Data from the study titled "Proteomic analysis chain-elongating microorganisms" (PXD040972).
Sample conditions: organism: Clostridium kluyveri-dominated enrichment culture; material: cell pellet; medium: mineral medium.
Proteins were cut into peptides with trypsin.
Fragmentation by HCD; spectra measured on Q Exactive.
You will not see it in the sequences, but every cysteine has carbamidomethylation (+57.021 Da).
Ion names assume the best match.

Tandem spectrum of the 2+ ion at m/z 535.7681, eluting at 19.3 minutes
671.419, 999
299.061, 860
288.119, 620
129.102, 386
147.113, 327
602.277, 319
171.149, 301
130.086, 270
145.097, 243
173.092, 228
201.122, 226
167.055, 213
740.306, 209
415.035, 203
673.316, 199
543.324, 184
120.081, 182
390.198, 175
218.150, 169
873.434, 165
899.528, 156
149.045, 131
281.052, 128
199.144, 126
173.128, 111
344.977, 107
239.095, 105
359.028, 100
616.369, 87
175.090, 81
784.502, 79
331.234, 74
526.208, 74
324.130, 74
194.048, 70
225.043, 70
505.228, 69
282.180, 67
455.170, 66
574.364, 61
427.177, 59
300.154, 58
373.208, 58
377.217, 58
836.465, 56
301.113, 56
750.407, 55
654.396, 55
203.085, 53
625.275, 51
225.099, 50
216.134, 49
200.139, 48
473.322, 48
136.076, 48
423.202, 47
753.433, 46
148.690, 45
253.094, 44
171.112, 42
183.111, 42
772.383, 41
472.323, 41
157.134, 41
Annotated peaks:
y1-H2O	129.102
y1-NH3	130.086
y1	147.113
a2	175.090
y2-H2O	200.139
y2-NH3	201.122
b2	203.085
y2	218.150
y3	331.234
y7++	377.217
a4	427.177
b4	455.170
b5	526.208
y6	616.369
b6	625.275
b7	740.306
y7	753.433
Top candidate: MADHAVDIAK, 0.99
Modified residues: none; Elemental formula: C45H75N13O15S; Monoisotopic mass: 1069.5226 Da; Explained intensity: 24%; Neutral mass: 1069.522 Da; Order not fixed by the main ion series: M1-A2
Apparently also in the isolation window: VVTVAPDGGEK, 2+, precursor 536.29. Ions: b2 199.144, y4 390.198, y5 505.228, y6 602.277, y7 673.316, y8 772.383, y9 873.434